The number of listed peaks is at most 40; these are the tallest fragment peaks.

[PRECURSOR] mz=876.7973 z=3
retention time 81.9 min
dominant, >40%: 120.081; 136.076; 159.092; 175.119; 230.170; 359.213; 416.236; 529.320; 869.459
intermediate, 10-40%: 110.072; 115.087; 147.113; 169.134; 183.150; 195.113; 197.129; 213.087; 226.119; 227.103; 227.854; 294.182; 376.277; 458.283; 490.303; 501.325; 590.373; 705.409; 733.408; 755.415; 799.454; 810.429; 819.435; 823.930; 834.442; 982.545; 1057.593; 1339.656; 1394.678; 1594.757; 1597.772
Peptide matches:
* [TMT6plex]-DAIPENLPPLTADFAEDK[TMT6plex]DV (prob. 90%)
Modifications: a TMT 6/10/11-plex tag on the N-terminus and a TMT 6/10/11-plex tag on K18
Elemental formula: C112[13C]8H188N24[15N]2O39
Monoisotopic mass: 2627.3736 Da
Mass error: -1.3 ppm
Share of listed intensity explained: 40%
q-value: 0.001
Protein's organism: Bos taurus
Order not fixed by the main ion series: D1-A2, P4-E5, P8-L10, T11-A15, E16-D17, K18-V20
Fragment ions: 120.081: immonium F; 230.170: tag ion; 416.236: b2; 501.325: a3; 529.320: b3; 590.373: y3; 755.415: b5; 823.930: y13^2; 834.442: y5; 869.459: b6; 982.545: b7; 1339.656: y10

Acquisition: Taxonomy: Drosophila melanogaster. The sample was digested using trypsin. Fragmentation technique: HCD.